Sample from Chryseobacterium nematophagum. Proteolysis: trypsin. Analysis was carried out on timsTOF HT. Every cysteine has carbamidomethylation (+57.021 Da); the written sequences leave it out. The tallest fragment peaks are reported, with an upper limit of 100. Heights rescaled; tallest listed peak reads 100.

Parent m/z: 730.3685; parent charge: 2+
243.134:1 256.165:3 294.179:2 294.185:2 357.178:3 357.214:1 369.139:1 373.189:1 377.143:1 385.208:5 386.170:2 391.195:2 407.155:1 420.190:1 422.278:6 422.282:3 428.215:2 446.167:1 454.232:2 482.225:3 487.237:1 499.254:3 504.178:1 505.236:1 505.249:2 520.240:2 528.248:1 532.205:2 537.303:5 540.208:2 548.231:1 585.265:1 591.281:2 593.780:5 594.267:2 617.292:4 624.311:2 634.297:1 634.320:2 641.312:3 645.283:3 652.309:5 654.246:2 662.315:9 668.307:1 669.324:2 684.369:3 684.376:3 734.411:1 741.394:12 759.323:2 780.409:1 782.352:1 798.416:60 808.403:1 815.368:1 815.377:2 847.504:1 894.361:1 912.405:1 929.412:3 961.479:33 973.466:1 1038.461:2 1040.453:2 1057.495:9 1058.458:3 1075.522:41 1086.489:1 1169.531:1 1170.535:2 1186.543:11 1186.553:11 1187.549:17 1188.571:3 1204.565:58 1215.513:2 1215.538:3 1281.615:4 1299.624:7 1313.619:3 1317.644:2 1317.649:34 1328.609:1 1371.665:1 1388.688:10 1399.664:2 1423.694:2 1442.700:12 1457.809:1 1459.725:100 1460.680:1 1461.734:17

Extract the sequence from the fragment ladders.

The neutral mass is 1458.722 Da for the 2+ precursor at m/z 730.3685.

From a start of water plus a proton (19.018), the y ions read from the C-terminal end:
y2 294.179: +275.161 = a gap that could be F + K
y3 422.278: +128.099 = K
y4 537.303: +115.025 = D
y5 684.369: +147.066 = F
y6 741.394: +57.025 = G
y7 798.416: +57.022 = G
y8 961.479: +163.063 = Y
y9 1075.522: +114.043 = N
y10 1204.565: +129.043 = E
y11 1317.649: +113.084 = L/I
y12 1388.688: +71.039 = A
Remainder from the last y ion to MH+: 71.04 = A

From the N-terminus, the b series, with one proton (1.007) as its origin:
b 256.165: +255.158 = a gap that could be R + V
b 385.208: +129.043 = E
b 499.254: +114.046 = N
b 662.315: +163.061 = Y
b 1038.461: +376.146 = a gap that this step does not resolve
b 1313.619: +275.158 = a gap that could be F + K
Delta mass, final b ion to full peptide (MH+ minus water): 128.10 = K

Between the cleavages of b 1313.619 and y 294.179, by the precursor mass: 147.06 = F

The assignment is AAIENYGGFDKFK, and calculation gives its mass as 1458.714 Da. The ladders do not distinguish L from I.

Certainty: 99%
Peak labels: 294.179 y2, 422.278 y3, 537.303 y4, 684.369 y5, 741.394 y6, 798.416 y7, 961.479 y8, 1075.522 y9, 1204.565 y10, 1317.649 y11, 1388.688 y12, 256.165 b3, 385.208 b4, 499.254 b5, 662.315 b6, 1038.461 b10, 1313.619 b12, 780.409 y7-H2O, 391.195 y7-NH3(2+), 1186.553 y10-H2O, 1187.549 y10-NH3, 593.780 y10-H2O(2+), 594.267 y10-NH3(2+), 1371.665 y12-NH3, 482.225 b5-NH3, 645.283 b6-NH3, 357.214 a4, 634.320 a6, 1459.725 prec, 243.134 internal IE, 357.178 internal IEN, 377.143 internal GGFD, 407.155 internal ENY, 428.215 internal AIEN, 520.240 internal IENY